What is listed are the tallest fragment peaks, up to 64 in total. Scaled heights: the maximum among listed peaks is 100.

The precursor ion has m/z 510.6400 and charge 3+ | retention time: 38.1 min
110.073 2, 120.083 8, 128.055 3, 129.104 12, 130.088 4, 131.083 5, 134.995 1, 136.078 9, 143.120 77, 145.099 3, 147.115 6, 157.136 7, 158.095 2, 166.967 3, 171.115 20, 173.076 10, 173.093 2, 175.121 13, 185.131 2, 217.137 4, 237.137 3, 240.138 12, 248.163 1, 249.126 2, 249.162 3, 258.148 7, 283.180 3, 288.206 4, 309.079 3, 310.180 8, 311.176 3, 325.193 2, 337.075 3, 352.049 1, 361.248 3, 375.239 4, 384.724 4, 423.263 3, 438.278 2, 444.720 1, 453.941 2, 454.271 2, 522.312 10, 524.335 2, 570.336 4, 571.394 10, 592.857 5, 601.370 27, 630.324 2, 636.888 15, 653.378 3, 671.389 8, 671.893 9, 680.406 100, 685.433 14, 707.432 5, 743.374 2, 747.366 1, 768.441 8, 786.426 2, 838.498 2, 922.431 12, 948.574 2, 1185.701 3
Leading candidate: GLSAPRIQGKFSLR
Match confidence: near certain
Mods: none
Elemental formula: C68H116N22O18
Calculated monoisotopic mass: 1528.8838 Da
Error: +9.4 ppm
Intensity explained: 63%
From protein: Glutaryl-CoA dehydrogenase, mitochondrial (GCDH, Q92947)
Protein positions: 244-257
Protein's organism: Homo sapiens
Residues whose order the peaks leave open: G1-L2, P5-R6, I7-Q8, G9-K10
Assigned peaks: 120.083 = imm F, 143.120 = a2, 158.095 = y1-NH3, 171.115 = b2, 175.121 = y1, 240.138 = b3-H2O, 258.148 = b3, 288.206 = y2, 311.176 = b4-H2O, 375.239 = y3, 453.941 = y12+++, 454.271 = y12+++ iso1, 522.312 = y4, 592.857 = y10-NH3++, 601.370 = y10++, 636.888 = y11++, 671.893 = y12-NH3++, 680.406 = y12++, 707.432 = y6, 948.574 = y8

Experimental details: Sample species: Homo sapiens. Proteolysis was carried out with trypsin. The data were collected using HCD fragmentation.